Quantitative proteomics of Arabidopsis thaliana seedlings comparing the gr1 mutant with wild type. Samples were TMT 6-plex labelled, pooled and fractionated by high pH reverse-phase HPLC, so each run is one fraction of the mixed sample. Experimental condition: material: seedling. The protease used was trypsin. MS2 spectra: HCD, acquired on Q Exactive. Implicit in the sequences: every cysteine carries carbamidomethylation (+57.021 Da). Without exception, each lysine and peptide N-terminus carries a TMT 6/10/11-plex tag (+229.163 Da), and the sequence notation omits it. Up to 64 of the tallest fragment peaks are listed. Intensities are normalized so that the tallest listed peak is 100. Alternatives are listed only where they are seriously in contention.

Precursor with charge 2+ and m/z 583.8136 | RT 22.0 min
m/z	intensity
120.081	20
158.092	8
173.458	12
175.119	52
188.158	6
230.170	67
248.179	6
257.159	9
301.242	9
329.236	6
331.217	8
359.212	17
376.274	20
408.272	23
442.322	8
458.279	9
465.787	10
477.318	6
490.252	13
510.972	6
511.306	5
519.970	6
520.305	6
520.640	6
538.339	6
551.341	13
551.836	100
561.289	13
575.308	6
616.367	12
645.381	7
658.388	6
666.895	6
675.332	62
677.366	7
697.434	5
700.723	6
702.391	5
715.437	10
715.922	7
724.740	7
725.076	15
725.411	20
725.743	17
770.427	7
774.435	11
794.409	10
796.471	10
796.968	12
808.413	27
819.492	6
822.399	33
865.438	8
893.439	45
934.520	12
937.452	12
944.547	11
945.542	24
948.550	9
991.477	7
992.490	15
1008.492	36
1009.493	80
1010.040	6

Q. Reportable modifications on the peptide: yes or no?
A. No, none.

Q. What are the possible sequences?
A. EMANFAVR (99%)

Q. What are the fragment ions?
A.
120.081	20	immonium F
158.092	8	y1-17
173.458	12	?
175.119	52	y1
188.158	6	?
230.170	67	whole tag
248.179	6	?
257.159	9	y2-17
301.242	9	?
329.236	6	?
331.217	8	a1
359.212	17	b1
376.274	20	?
408.272	23	?
442.322	8	?
458.279	9	?
465.787	10	?
477.318	6	?
490.252	13	b2
510.972	6	?
511.306	5	?
519.970	6	?
520.305	6	?
520.640	6	?
538.339	6	?
551.341	13	?
551.836	100	?
561.289	13	b3
575.308	6	?
616.367	12	?
645.381	7	?
658.388	6	?
666.895	6	?
675.332	62	b4
677.366	7	y6
697.434	5	?
700.723	6	?
702.391	5	?
715.437	10	?
715.922	7	?
724.740	7	?
725.076	15	?
725.411	20	?
725.743	17	?
770.427	7	?
774.435	11	?
794.409	10	a5
796.471	10	?
796.968	12	?
808.413	27	y7
819.492	6	?
822.399	33	b5
865.438	8	a6
893.439	45	b6
934.520	12	?
937.452	12	?
944.547	11	?
945.542	24	?
948.550	9	?
991.477	7	?
992.490	15	?
1008.492	36	?
1009.493	80	?
1010.040	6	?

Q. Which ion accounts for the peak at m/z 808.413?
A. Ion: y7. m/z: 808.413. Corresponds to the last 7 residues (MANFAVR), charge 1+.

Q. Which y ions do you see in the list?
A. y1, y6 and y7.